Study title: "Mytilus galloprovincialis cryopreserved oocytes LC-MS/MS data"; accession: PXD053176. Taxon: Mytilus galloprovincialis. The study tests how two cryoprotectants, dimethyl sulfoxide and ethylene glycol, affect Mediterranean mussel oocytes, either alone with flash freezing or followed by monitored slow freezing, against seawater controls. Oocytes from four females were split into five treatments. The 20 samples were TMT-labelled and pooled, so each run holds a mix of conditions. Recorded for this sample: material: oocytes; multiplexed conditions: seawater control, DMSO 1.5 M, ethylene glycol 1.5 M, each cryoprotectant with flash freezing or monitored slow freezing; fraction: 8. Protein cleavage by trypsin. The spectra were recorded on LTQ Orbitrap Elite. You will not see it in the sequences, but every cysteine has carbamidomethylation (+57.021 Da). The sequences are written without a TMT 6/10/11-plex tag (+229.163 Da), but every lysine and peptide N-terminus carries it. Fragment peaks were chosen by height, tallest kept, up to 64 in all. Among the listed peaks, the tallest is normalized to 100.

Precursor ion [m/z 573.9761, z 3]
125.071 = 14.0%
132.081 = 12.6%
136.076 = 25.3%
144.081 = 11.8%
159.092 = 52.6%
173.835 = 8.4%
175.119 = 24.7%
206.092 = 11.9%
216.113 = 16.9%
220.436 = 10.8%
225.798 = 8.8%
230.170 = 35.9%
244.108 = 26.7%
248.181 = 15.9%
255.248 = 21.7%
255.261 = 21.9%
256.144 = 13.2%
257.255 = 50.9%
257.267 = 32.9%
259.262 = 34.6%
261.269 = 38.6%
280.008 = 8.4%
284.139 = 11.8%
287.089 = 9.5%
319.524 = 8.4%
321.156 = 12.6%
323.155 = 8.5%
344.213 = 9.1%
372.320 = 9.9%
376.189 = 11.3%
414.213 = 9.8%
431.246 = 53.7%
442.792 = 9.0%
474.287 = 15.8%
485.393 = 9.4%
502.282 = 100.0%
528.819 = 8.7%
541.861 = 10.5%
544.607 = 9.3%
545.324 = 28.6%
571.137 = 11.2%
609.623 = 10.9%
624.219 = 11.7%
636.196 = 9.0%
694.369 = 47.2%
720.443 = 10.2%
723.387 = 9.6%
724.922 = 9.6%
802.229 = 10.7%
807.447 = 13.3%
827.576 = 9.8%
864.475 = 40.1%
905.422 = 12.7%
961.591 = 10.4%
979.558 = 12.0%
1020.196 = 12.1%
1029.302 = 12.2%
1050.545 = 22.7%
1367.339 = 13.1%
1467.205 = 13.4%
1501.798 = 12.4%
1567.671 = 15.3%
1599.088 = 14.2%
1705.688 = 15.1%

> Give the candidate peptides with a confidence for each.
  NSAAPWGLGWLYR: 99%

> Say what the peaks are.
- y1, 175.119
- y5, 694.369
- y6, 807.447
- y7, 864.475
- y8, 1050.545
- b1, 344.213
- b2, 431.246
- b3, 502.282
- y2-NH3, 321.156
- b2-NH3, 414.213
- a3, 474.287
- immonium Y, 136.076
- immonium W, 159.092
- whole tag, 230.170

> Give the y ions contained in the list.
y1, y5, y6, y7 and y8.